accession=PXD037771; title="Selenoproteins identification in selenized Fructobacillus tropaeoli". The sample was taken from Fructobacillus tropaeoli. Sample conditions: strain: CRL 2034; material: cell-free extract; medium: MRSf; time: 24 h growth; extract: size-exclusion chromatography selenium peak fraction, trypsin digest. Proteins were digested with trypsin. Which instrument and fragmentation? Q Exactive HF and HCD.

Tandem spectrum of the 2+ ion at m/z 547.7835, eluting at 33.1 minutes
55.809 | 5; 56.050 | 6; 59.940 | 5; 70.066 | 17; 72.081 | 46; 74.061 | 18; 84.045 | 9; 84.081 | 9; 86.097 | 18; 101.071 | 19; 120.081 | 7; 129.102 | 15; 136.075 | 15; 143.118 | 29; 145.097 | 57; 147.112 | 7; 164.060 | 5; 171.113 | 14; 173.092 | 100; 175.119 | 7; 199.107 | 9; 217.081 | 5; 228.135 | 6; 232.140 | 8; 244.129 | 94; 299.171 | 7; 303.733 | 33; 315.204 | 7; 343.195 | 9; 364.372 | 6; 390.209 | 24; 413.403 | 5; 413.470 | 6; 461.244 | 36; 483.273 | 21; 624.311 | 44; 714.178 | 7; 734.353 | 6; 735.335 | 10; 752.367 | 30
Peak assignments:
175.119 y1
232.140 y2
390.209 y4
461.244 y5
624.311 y6
752.367 y7
173.092 b2
244.129 b3
343.195 b4
734.353 y7-H2O
735.335 y7-NH3
74.061 a1
145.097 a2
315.204 a4
143.118 internal AV-CO
171.113 internal AV
228.135 internal VQ
299.171 internal AVQ
72.081 Imm-V
84.045 Imm-Q-NH3
101.071 Imm-Q
136.075 Imm-Y
Top candidate: TAAVQYAGTGR - very strong
Modified residues: none | Calculated monoisotopic mass: 1093.5516 Da | Share of listed intensity explained: 76% | Bonds covered: 8 of 10 | From protein: Small ribosomal subunit protein uS9 (rpsI, A0A3F3HGJ4) | Organism: Fructobacillus tropaeoli